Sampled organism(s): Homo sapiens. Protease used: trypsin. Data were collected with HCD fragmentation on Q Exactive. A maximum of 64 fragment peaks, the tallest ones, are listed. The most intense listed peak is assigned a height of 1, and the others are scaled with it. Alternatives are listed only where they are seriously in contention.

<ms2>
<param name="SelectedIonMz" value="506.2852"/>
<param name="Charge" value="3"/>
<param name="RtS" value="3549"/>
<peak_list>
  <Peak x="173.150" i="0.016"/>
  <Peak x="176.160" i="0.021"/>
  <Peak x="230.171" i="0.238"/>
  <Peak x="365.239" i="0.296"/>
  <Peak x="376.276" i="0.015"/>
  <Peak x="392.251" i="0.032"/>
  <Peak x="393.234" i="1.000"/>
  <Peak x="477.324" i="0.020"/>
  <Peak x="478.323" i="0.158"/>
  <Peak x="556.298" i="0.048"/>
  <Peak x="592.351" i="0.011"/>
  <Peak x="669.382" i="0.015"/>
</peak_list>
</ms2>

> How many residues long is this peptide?
Peptide length = 8 residues.

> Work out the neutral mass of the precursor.
The neutral mass is 1515.834 Da, from (m/z − 1.00728) × 3.

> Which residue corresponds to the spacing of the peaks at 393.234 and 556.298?
The observed gap, 163.064, agrees with the residue mass of tyrosine (Y), 163.063.

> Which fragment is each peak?
230.171 [tag ion], 365.239 [a1], 376.276 [y1], 393.234 [b1], 477.324 [y2], 556.298 [b2], 592.351 [y3], 669.382 [b3]

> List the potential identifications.
(tmt)-YYIQQDTK(tmt)
Confidence in the match: 99%